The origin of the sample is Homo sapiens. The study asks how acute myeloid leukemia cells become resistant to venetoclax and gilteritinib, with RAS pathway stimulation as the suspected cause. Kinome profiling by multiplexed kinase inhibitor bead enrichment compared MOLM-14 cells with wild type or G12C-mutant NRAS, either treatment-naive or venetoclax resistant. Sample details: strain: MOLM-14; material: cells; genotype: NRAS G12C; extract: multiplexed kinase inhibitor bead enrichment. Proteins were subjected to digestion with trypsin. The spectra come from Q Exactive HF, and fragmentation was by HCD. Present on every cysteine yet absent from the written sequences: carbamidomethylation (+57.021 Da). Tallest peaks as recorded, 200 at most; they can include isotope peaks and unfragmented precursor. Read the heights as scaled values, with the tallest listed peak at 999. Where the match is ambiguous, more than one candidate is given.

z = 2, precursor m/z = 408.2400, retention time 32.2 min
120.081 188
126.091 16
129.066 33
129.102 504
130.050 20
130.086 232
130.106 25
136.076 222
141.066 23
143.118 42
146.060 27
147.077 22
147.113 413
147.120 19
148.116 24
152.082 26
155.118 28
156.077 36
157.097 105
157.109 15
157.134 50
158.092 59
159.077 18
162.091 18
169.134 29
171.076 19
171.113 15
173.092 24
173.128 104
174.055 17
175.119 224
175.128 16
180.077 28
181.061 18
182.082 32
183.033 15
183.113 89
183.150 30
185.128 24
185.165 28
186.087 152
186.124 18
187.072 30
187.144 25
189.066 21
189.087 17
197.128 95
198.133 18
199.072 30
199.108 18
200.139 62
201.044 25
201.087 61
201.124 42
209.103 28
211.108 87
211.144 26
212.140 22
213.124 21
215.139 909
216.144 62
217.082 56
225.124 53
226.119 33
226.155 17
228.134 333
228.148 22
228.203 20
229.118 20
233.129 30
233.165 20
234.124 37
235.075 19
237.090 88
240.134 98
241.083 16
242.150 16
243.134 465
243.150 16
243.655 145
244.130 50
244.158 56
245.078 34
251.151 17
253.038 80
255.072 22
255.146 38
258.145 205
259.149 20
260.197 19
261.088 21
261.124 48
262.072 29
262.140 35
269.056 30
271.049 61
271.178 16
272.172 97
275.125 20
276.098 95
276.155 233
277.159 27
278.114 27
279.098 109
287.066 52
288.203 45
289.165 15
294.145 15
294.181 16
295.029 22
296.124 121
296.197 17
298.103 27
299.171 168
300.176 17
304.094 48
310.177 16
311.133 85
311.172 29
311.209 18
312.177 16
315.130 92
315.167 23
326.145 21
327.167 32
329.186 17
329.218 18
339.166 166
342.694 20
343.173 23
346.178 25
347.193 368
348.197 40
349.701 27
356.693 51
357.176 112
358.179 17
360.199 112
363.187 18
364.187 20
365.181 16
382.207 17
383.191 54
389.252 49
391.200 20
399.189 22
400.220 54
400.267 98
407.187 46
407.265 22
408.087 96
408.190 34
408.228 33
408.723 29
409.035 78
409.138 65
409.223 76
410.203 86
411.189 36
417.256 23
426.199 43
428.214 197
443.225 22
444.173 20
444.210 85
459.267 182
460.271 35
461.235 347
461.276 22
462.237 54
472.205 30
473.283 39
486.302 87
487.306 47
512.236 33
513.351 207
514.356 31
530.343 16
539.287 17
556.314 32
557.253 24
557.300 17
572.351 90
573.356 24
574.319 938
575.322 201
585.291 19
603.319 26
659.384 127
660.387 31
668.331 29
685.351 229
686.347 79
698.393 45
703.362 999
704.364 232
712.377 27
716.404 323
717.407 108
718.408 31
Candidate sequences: {"VGSLVNAR": "90%"}
PTMs: none; Formula: C34H62N12O11; Calculated mass: 814.4661 Da; Share of listed intensity explained: 14%; Bond coverage: 6 of 7; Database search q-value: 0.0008; Source protein: RAD50-interacting protein 1 (RINT1, Q6NUQ1); Protein's organism: Homo sapiens; Order not fixed by the main ion series: N6-A7
Peak annotations:
129.102	a2
130.106	a2 isotope
157.097	b2
157.109	y1-H2O
158.092	y1-NH3
175.119	y1
226.119	b3-H2O
244.130	b3
343.173	y3-NH3
349.701	y7-H2O 2+
360.199	y3
459.267	y4
460.271	y4 isotope
461.276	y4 2nd isotope
572.351	y5
573.356	y5 isotope
659.384	y6
660.387	y6 isotope
698.393	y7-H2O
716.404	y7
717.407	y7 isotope
718.408	y7 2nd isotope